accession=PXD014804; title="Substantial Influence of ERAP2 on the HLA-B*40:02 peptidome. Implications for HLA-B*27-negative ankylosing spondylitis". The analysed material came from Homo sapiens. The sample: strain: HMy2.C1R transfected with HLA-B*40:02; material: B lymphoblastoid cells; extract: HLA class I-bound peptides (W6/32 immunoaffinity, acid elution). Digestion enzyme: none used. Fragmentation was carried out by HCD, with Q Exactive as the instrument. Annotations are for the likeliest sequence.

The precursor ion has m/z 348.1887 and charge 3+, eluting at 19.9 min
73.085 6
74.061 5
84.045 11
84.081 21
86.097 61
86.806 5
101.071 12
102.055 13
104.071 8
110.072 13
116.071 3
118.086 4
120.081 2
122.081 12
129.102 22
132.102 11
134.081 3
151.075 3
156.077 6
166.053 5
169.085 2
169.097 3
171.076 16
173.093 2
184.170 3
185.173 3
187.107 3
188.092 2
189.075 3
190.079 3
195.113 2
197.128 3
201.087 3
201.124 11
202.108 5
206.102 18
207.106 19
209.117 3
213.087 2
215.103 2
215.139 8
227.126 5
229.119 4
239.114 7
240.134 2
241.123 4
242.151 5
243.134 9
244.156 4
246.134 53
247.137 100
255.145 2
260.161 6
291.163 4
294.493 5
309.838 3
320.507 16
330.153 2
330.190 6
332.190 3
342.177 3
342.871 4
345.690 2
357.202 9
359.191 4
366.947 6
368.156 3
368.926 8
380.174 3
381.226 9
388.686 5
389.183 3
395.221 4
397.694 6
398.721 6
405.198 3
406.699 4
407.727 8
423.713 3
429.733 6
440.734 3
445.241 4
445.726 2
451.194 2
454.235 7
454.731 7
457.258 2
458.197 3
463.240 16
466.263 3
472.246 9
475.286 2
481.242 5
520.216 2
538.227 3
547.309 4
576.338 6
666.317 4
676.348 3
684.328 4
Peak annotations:
132.102 y1
260.161 y2
475.286 y4
576.338 y5
357.202 y6^2+
407.727 y7^2+
472.246 y8^2+
229.119 b2
242.151 y2-18
243.134 y2-17
398.721 y7-18^2+
463.240 y8-18^2+
201.124 a2
368.156 internal ETH
445.241 internal TSKQ
74.061 imm T
84.045 imm E-18
84.081 imm K-17
86.097 imm L/I
101.071 imm Q
102.055 imm E
110.072 imm H
Suggested sequence: VETHTSKQL (0.99)
Modifications: none
Backbone bonds with an ion: 7 of 8
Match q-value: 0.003
Source protein: HEAT repeat-containing protein 1 (HEATR1, Q9H583)
Species: Homo sapiens